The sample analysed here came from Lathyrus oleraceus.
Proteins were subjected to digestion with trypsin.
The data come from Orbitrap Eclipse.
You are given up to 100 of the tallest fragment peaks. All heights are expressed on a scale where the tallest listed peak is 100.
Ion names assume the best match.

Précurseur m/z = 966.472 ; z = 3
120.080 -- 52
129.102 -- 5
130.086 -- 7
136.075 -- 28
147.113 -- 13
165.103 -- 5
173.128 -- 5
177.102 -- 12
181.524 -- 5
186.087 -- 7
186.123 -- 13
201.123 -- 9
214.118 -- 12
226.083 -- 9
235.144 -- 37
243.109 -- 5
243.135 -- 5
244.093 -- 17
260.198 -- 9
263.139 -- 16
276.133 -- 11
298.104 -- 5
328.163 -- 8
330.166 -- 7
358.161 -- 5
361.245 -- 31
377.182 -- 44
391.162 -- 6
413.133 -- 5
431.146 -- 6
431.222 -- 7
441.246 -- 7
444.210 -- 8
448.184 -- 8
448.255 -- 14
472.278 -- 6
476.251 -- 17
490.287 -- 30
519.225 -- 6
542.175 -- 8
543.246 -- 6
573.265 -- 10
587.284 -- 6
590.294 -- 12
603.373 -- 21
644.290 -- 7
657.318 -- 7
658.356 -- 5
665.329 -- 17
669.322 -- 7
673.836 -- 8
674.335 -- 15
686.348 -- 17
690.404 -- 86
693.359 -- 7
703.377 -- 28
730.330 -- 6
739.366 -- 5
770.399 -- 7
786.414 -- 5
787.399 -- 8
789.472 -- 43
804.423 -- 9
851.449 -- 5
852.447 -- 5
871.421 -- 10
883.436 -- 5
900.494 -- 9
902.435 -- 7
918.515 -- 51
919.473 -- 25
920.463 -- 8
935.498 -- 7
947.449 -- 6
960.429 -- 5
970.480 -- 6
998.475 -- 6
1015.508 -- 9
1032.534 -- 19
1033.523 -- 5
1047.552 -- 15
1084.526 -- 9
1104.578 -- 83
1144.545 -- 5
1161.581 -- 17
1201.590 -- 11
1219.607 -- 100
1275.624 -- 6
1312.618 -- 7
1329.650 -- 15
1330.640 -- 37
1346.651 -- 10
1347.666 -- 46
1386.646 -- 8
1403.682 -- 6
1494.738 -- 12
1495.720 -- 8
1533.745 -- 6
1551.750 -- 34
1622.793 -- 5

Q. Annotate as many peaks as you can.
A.
* 120.080 = imm F
* 129.102 = y1-H2O
* 130.086 = y1-NH3
* 136.075 = imm Y
* 147.113 = y1
* 173.128 = internal SL-CO
* 186.087 = internal NA
* 186.123 = internal VN-CO
* 201.123 = internal SL
* 214.118 = internal VN
* 226.083 = internal EN-H2O
* 235.144 = a2
* 243.109 = internal NAG
* 243.135 = internal IE
* 244.093 = internal EN
* 260.198 = y2
* 263.139 = b2
* 276.133 = internal FQ
* 328.163 = internal NVN
* 330.166 = internal LTD
* 358.161 = internal DIE
* 361.245 = y3
* 377.182 = b3
* 391.162 = internal FQD
* 441.246 = internal NVNL
* 444.210 = internal NLTD
* 448.184 = internal GFQD
* 448.255 = a4
* 472.278 = y4-H2O
* 476.251 = b4
* 490.287 = y4
* 573.265 = b5-NH3
* 590.294 = b5
* 603.373 = y5
* 665.329 = y12-H2O^2
* 674.335 = y12^2
* 686.348 = b6-NH3
* 690.404 = y6
* 703.377 = b6
* 786.414 = b7-H2O
* 787.399 = b7-NH3
* 789.472 = y7
* 804.423 = b7
* 918.515 = y8
* 1015.508 = b9-NH3
* 1032.534 = b9
* 1047.552 = y9
* 1104.578 = y10
* 1144.545 = b10-NH3
* 1161.581 = b10
* 1201.590 = y11-H2O
* 1219.607 = y11
* 1275.624 = b11
* 1330.640 = y12-NH3
* 1346.651 = b12
* 1347.666 = y12
* 1386.646 = b13-NH3
* 1403.682 = b13
* 1494.738 = y13
* 1551.750 = y14
* 1622.793 = y15

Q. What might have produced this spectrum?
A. YVNVNLTDIENAGFQDGEEVSLETLK - very high